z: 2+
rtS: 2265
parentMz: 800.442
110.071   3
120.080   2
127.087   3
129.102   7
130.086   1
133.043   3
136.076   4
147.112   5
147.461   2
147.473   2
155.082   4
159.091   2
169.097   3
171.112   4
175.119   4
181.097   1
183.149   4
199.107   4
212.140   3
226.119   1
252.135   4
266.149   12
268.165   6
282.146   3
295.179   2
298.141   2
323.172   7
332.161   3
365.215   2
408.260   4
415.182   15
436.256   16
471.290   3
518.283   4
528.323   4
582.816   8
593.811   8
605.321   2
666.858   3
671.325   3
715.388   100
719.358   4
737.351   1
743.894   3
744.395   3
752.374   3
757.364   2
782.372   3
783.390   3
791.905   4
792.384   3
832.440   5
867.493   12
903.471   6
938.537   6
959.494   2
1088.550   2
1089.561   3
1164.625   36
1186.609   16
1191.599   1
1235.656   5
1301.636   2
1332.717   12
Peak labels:
y1 +K	147.112
y5	471.290
y9	867.493
y10 +A	938.537
y12 +PE	1164.625
y12^2+	582.816
y13 +A	1235.656
y14 +P	1332.717
y14^2+	666.858
y15^2+ +P	715.388
y16^2+ +G	743.894
b2 +LG	171.112
b3 +P	268.165
b4 +P	365.215
b5 +A	436.256
b13	1186.609
y1-H2O	129.102
y1-NH3	130.086
a5	408.260
int(GP-CO)	127.087
int(GP)	155.082
int(PA)	169.097
int(GPP)	252.135
int(PPA)	266.149
int(APE)	298.141
int(GPPA)	323.172
y16^2+ 13C	744.395
Peptide call: LGPPAPEAPELGGPGLK (confidence 99%)
Molecular formula: C73H118N18O22
Calculated mass: 1598.8668 Da
Intensity explained: 70%
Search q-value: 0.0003
Neutral mass: 1598.869 Da
Cleavage: one end was not made by the enzyme
Order taken from the database: P6-E7, P9-G12, P14-L16

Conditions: Recorded for this sample: run type: standard; material: synthetic tryptic peptide pool. Instrument used: Orbitrap Fusion ETD. Fragmentation used: HCD. Origin: chemical peptide synthesis.